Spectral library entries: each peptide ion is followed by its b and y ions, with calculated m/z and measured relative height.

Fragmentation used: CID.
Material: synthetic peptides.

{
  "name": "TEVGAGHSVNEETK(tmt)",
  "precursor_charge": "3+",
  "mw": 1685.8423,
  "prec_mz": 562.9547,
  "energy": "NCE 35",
  "peakList": [[231.098,2300,"b2"],[239.165,200,"y2++"],[330.166,700,"b3"],[368.208,100,"y4++"],[376.276,1899,"y1"],[387.187,100,"b4"],[425.229,400,"y5++"],[458.225,200,"b5"],[476.728,500,"b10++"],[477.323,3899,"y2"],[518.280,200,"y7++"],[541.249,1400,"b11++"],[605.770,1500,"b12++"],[606.366,2600,"y3"],[615.320,900,"y9++"],[650.838,500,"y10++"],[652.305,100,"b7"],[656.294,1100,"b13++"],[679.349,5400,"y11++"],[728.883,9999,"y12++"],[735.409,300,"y4"],[838.405,600,"b9"],[849.452,100,"y5"],[952.448,300,"b10"],[1081.491,200,"b11"]]
}

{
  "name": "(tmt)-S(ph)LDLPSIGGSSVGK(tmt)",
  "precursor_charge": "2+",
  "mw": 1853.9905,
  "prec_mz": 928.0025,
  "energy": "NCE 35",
  "peakList": [[376.276,1600,"y1"],[397.169,400,"b1"],[433.297,1100,"y2"],[467.282,100,"y8++"],[510.253,200,"b2"],[532.366,600,"y3"],[559.324,300,"y10++"],[615.866,300,"y11++"],[619.398,700,"y4"],[625.280,4099,"b3"],[673.380,200,"y12++"],[706.430,800,"y5"],[729.922,300,"y13++"],[738.364,5097,"b4"],[763.451,1200,"y6"],[820.473,3999,"y7"],[835.416,5297,"b5"],[933.557,600,"y8"],[1020.589,800,"y9"],[1035.532,400,"b7"],[1092.554,500,"b8"],[1117.641,9999,"y10"],[1149.575,400,"b9"],[1230.725,6699,"y11"],[1236.607,200,"b10"],[1345.752,800,"y12"],[1422.708,200,"b12"],[1458.837,700,"y13"],[1479.729,500,"b13"]]
}

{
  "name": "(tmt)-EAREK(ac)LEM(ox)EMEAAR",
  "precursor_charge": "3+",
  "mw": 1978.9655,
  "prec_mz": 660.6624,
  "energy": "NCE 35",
  "peakList": [[246.156,400,"y2"],[289.142,200,"y5++"],[293.679,1000,"b3++"],[317.193,4199,"y3"],[358.200,1500,"b4++"],[359.213,1999,"b1"],[427.181,100,"y7++"],[430.250,600,"b2"],[443.253,1400,"b5++"],[446.236,1300,"y4"],[491.702,1500,"y8++"],[499.795,1700,"b6++"],[548.244,1000,"y9++"],[564.317,8500,"b7++"],[577.276,4199,"y5"],[586.351,2700,"b3"],[633.297,5297,"y10++"],[637.834,1700,"b8++"],[697.818,800,"y11++"],[702.356,5097,"b9++"],[706.319,1999,"y6"],[715.394,2300,"b4"],[767.876,3000,"b10++"],[775.869,400,"y12++"],[811.387,4099,"y13++"],[832.397,9999,"b11++"],[853.354,2800,"y7"],[867.916,8100,"b12++"],[885.499,400,"b5"],[903.434,6201,"b13++"],[982.397,1500,"y8"],[998.583,500,"b6"],[1095.481,600,"y9"],[1127.626,200,"b7"],[1265.586,100,"y10"],[1274.661,100,"b8"],[1394.629,100,"y11"]]
}

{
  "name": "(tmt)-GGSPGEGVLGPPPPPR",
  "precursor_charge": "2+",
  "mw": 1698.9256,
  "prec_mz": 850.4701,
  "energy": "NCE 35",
  "peakList": [[272.172,200,"y2"],[287.192,600,"b1"],[344.213,1400,"b2"],[369.224,600,"y3"],[415.748,100,"y8++"],[431.245,4699,"b3"],[466.277,1800,"y4"],[528.298,300,"b4"],[563.330,1899,"y5"],[585.319,1000,"b5"],[586.825,400,"y12++"],[635.351,600,"y13++"],[660.383,5297,"y6"],[678.867,200,"y14++"],[707.378,300,"y15++"],[714.362,6699,"b6"],[717.404,6298,"y7"],[771.383,3100,"b7"],[830.488,3601,"y8"],[870.452,3798,"b8"],[929.557,900,"y9"],[983.536,4799,"b9"],[986.578,7402,"y10"],[1040.557,8100,"b10"],[1115.621,600,"y11"],[1137.610,2300,"b11"],[1172.642,800,"y12"],[1234.663,1000,"b12"],[1269.695,9999,"y13"],[1331.716,400,"b13"],[1356.727,1300,"y14"],[1413.749,1100,"y15"],[1428.768,200,"b14"],[1525.821,600,"b15"]]
}

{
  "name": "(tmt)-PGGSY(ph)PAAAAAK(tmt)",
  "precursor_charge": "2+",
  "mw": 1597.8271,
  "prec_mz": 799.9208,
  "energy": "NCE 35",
  "peakList": [[366.234,100,"y6++"],[376.276,8398,"y1"],[384.244,3200,"b2"],[414.761,400,"y7++"],[441.266,2600,"b3"],[447.313,5200,"y2"],[518.350,4599,"y3"],[528.298,2600,"b4"],[536.276,300,"y8++"],[579.792,200,"y9++"],[589.387,5200,"y4"],[608.302,200,"y10++"],[636.813,600,"y11++"],[660.424,3000,"y5"],[731.461,1600,"y6"],[771.328,4299,"b5"],[828.514,9999,"y7"],[868.380,400,"b6"],[939.417,1800,"b7"],[1010.455,4499,"b8"],[1071.544,1300,"y8"],[1081.492,4399,"b9"],[1152.529,4199,"b10"],[1158.576,2199,"y9"],[1215.597,3501,"y10"],[1223.566,5497,"b11"],[1272.619,1899,"y11"]]
}

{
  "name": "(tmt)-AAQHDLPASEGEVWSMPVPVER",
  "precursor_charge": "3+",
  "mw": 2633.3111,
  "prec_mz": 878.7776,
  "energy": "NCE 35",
  "peakList": [[372.244,100,"b2"],[376.698,1200,"b5++"],[403.230,500,"y3"],[433.240,1100,"b6++"],[481.766,200,"b7++"],[500.303,3899,"b3"],[517.285,700,"b8++"],[560.801,200,"b9++"],[599.351,200,"y5"],[600.316,100,"y10++"],[625.322,1300,"b10++"],[637.362,500,"b4"],[653.833,600,"b11++"],[696.404,9999,"y6"],[718.354,5800,"b12++"],[752.389,1500,"b5"],[757.869,100,"y13++"],[767.889,8300,"b13++"],[827.444,3401,"y7"],[836.904,300,"y15++"],[860.928,3300,"b14++"],[865.473,3501,"b6"],[904.444,4099,"b15++"],[914.476,5000,"y8"],[941.972,300,"y17++"],[962.526,1200,"b7"],[969.964,2800,"b16++"],[1018.491,400,"b17++"],[1033.563,400,"b8"],[1068.015,5600,"y19++"],[1100.556,6098,"y9"],[1120.595,100,"b9"],[1166.086,500,"b20++"],[1167.563,200,"y21++"],[1199.624,1300,"y10"],[1230.607,600,"b21++"],[1249.637,200,"b10"],[1328.667,300,"y11"],[1385.688,700,"y12"],[1435.702,200,"b12"],[1514.731,100,"y13"],[1534.770,200,"b13"],[1601.763,400,"y14"],[1769.853,300,"y16"]]
}

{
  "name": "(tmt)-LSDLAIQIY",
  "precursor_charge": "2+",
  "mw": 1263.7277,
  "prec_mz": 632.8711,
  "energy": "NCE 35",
  "peakList": [[295.165,3123,"y2"],[423.224,4374,"y3"],[430.286,312,"b2"],[536.308,937,"y4"],[607.345,312,"y5"],[658.397,625,"b4"],[729.434,4374,"b5"],[842.518,7810,"b6"],[970.577,9999,"b7"]]
}

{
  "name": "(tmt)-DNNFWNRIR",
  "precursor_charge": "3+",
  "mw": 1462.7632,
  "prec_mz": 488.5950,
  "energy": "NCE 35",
  "peakList": [[175.119,3100,"y1"],[222.656,100,"y3++"],[279.677,300,"y4++"],[288.203,1300,"y2"],[345.197,5200,"b1"],[372.717,900,"y5++"],[444.304,400,"y3"],[446.251,1100,"y6++"],[459.240,2099,"b2"],[503.272,500,"y7++"],[558.347,1400,"y4"],[560.294,7699,"y8++"],[573.283,9901,"b3"],[588.791,9999,"b7++"],[645.333,8100,"b8++"],[720.351,5800,"b4"],[744.426,800,"y5"],[891.495,200,"y6"],[906.431,500,"b5"],[1020.474,300,"b6"]]
}

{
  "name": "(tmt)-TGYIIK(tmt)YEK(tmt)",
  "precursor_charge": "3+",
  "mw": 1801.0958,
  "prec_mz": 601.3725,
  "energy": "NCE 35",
  "peakList": [[331.218,1700,"b1"],[376.276,4699,"y1"],[388.239,900,"b2"],[505.318,3501,"y2"],[513.323,6401,"y4++"],[551.303,4299,"b3"],[567.868,8900,"b6++"],[569.865,7699,"y5++"],[626.407,4299,"y6++"],[649.400,3300,"b7++"],[664.387,3899,"b4"],[668.382,6401,"y3"],[707.939,2900,"y7++"],[713.921,7997,"b8++"],[736.450,9999,"y8++"],[777.471,2800,"b5"],[1025.640,900,"y4"],[1134.729,200,"b6"],[1138.724,400,"y5"],[1251.808,200,"y6"],[1297.792,200,"b7"]]
}

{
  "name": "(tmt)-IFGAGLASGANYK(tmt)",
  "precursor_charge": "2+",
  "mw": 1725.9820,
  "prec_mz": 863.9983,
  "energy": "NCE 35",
  "peakList": [[343.254,5000,"b1"],[376.276,2900,"y1"],[490.323,3601,"b2"],[539.339,2500,"y2"],[547.344,3200,"b3"],[590.830,1400,"y10++"],[618.381,4499,"b4"],[619.341,1700,"y11++"],[653.382,3100,"y3"],[675.403,4499,"b5"],[692.875,800,"y12++"],[724.419,1300,"y4"],[781.441,5200,"y5"],[788.487,9999,"b6"],[859.524,200,"b7"],[868.473,1200,"y6"],[939.510,8398,"y7"],[946.556,2900,"b8"],[1003.577,1000,"b9"],[1052.594,1700,"y8"],[1074.615,1400,"b10"],[1109.615,5800,"y9"],[1180.652,1700,"y10"],[1188.657,1500,"b11"],[1237.674,5097,"y11"],[1351.721,1700,"b12"],[1384.742,7699,"y12"]]
}

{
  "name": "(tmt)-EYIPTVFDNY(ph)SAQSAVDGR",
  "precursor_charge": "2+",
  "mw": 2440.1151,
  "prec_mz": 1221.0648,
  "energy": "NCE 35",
  "peakList": [[347.167,200,"y3"],[359.213,1200,"b1"],[445.720,100,"y9++"],[446.236,200,"y4"],[517.273,200,"y5"],[522.276,5600,"b2"],[604.305,800,"y6"],[635.360,9999,"b3"],[732.363,1000,"y7"],[803.401,1000,"y8"],[804.838,300,"y14++"],[833.461,1500,"b5"],[890.433,1400,"y9"],[903.888,300,"y16++"],[932.529,2600,"b6"],[960.430,500,"y17++"],[1041.962,600,"y18++"],[1079.597,2099,"b7"],[1133.462,1600,"y10"],[1194.624,9198,"b8"],[1247.505,6401,"y11"],[1308.667,800,"b9"],[1362.532,1999,"y12"],[1509.601,3701,"y13"],[1551.697,600,"b10"],[1608.669,900,"y14"],[1638.729,200,"b11"],[1709.766,1999,"b12"],[1806.769,8998,"y16"],[1837.825,800,"b13"],[1919.854,900,"y17"],[1995.894,200,"b15"]]
}

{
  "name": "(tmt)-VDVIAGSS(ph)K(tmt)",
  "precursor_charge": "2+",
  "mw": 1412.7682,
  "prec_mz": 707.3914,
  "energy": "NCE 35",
  "peakList": [[329.239,1600,"b1"],[344.167,100,"y4++"],[376.276,8598,"y1"],[444.266,9999,"b2"],[485.762,200,"y7++"],[543.274,5497,"y2"],[630.306,1200,"y3"],[656.418,6899,"b4"],[687.328,2800,"y4"],[727.455,5097,"b5"],[758.365,2800,"y5"],[784.477,1999,"b6"],[871.449,3601,"y6"],[970.517,4299,"y7"],[1038.507,900,"b8"],[1085.544,1000,"y8"]]
}

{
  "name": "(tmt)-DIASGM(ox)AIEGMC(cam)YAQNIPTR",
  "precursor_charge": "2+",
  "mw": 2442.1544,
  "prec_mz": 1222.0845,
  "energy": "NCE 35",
  "peakList": [[373.219,200,"y3"],[458.281,100,"b2"],[529.318,200,"b3"],[673.372,100,"b5"],[891.444,100,"b7"],[962.505,100,"y8"],[1004.528,200,"b8"],[1122.536,300,"y9"],[1133.571,200,"b9"],[1190.592,9999,"b10"],[1310.598,600,"y11"],[1439.641,400,"y12"],[1552.725,100,"y13"],[1623.762,200,"y14"]]
}

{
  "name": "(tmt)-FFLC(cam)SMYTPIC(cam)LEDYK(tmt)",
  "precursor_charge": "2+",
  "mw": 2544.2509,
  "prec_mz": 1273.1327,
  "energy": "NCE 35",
  "peakList": [[376.276,700,"y1"],[377.239,800,"b1"],[524.307,2900,"b2"],[539.339,9999,"y2"],[637.391,2800,"b3"],[654.366,3000,"y3"],[765.889,300,"y10++"],[783.409,1700,"y4"],[797.422,3601,"b4"],[874.925,200,"y12++"],[884.454,4499,"b5"],[896.493,1600,"y5"],[1011.483,200,"y14++"],[1015.494,6601,"b6"],[1056.523,3501,"y6"],[1085.017,500,"y15++"],[1169.607,1100,"y7"],[1178.558,9799,"b7"],[1279.605,3501,"b8"],[1367.708,6098,"y9"],[1376.658,200,"b9"],[1489.742,1600,"b10"],[1530.771,4499,"y10"],[1649.773,700,"b11"],[1661.812,1700,"y11"],[1748.844,2500,"y12"],[1762.857,400,"b12"],[1891.899,1100,"b13"],[1908.874,1700,"y13"]]
}